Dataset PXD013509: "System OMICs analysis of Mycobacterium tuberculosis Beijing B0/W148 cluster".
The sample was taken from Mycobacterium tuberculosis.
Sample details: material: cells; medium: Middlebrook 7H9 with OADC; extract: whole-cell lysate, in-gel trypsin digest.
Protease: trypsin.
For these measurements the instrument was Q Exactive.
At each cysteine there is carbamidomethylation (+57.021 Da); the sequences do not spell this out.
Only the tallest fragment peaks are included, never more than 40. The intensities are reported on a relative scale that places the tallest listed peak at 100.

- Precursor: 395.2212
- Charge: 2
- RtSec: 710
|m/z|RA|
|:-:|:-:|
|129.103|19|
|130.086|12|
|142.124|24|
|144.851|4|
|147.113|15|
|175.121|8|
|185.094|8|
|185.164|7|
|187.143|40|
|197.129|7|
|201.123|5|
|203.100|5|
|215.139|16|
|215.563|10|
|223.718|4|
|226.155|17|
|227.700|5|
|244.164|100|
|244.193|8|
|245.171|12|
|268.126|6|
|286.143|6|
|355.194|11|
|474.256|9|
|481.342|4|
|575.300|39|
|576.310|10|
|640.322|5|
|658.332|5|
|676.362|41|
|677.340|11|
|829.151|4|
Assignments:
147.11	y1
244.16	y2
474.26	y4
575.30	y5
676.36	y6
215.14	b2
129.10	y1-H2O
130.09	y1-NH3
226.16	y2-H2O
355.19	y3-H2O
658.33	y6-H2O
197.13	b2-H2O
187.14	a2
Match: ITTTEPK (99%)
Modified residues: none | Cleavages seen: 5 of 6 | From protein: Large ribosomal subunit protein bL17 (rplQ, P9WHD3) | Observed mass: 788.428 Da | Stretches of unproven order: T4-E5